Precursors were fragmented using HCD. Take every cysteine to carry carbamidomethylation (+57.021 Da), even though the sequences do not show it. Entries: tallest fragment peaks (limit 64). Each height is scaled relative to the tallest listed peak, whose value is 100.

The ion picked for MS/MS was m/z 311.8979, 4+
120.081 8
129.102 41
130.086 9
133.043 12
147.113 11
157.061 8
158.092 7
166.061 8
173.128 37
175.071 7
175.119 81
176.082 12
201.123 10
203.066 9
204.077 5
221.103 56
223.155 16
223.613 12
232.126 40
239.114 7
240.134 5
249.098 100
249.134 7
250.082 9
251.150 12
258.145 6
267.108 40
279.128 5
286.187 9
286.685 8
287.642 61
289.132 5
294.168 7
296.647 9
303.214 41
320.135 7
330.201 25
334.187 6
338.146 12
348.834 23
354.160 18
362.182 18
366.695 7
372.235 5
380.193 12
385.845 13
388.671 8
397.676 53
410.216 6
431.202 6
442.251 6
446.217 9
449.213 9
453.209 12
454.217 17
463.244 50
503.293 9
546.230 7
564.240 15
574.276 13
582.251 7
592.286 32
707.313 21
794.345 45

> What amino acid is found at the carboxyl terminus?
R, arginine.

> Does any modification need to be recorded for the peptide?
No, none.

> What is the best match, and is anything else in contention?
AEHISDECKR (almost certain)

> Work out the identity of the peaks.
249.10 int(EH-H2O)
175.12 y1
287.64 y4-H2O++
397.68 y6++
463.24 y3
794.35 y6
303.21 y2
267.11 int(EH)
232.13 y3++
173.13 int(IS-CO)
592.29 y4
348.83 y8+++
707.31 y5
362.18 int(EHI-H2O)
354.16 y5++
454.22 y7++
223.16 int(HI-CO)
574.28 y4-H2O
133.04 imm C(cam)
251.15 int(HI)
453.21 int(HISD)
338.15 b3
223.61 y3-NH3++
380.19 int(EHI)
201.12 int(IS)
446.22 y3-NH3
203.07 int(SD)
296.65 y4++
286.19 y2-NH3
388.67 y6-H2O++
320.14 b3-H2O
175.07 int(SD-CO)
239.11 int(EH-CO)
158.09 y1-NH3
289.13 int(CK)

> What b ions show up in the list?
b3.

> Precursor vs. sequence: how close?
Against the calculated m/z of 311.8977, the error is +0.8 ppm.

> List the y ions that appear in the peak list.
y1, y2, y3, y4, y5, y6, y7 and y8.

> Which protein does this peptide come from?
Large ribosomal subunit protein uL3 (RPL3, P39023), residues 107 to 116.